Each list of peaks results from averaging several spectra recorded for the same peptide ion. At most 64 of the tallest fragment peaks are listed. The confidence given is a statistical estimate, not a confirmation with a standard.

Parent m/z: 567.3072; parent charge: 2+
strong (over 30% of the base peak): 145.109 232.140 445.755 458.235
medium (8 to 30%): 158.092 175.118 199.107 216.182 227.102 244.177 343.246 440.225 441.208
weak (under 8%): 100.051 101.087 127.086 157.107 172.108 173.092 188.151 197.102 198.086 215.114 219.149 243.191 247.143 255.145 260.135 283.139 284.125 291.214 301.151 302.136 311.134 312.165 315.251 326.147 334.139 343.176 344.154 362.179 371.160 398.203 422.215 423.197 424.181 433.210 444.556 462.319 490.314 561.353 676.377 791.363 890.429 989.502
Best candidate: [iTRAQ4plex]-VVFADPEGR
Confidence: almost certain
Runners-up: none close
Modified residues: an iTRAQ 4-plex tag on the N-terminus
Formula: C48[13C]3H80N13[15N]O15
Calculated mass: 1132.5999 Da
Matched intensity: 82%
Stretches of unproven order: P6-E7
Annotated peaks:
* 145.109 = whole tag
* 157.107 = y1-H2O
* 158.092 = y1-NH3
* 175.118 = y1
* 199.107 = PE-CO internal
* 215.114 = y2-NH3
* 216.182 = a1
* 219.149 = VF-CO internal
* 227.102 = PE internal
* 232.140 = y2
* 244.177 = b1
* 247.143 = VF internal
* 284.125 = ADP internal
* 315.251 = a2
* 334.139 = FAD internal
* 343.176 = y3-H2O
* 343.246 = b2
* 344.154 = y3-NH3
* 433.210 = VFAD internal
* 440.225 = y4-H2O
* 441.208 = y4-NH3
* 458.235 = y4
* 462.319 = a3
* 490.314 = b3
* 561.353 = b4
* 676.377 = b5
* 791.363 = y7
* 890.429 = y8

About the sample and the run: Species: Arabidopsis thaliana. For these spectra the fragmentation method was HCD.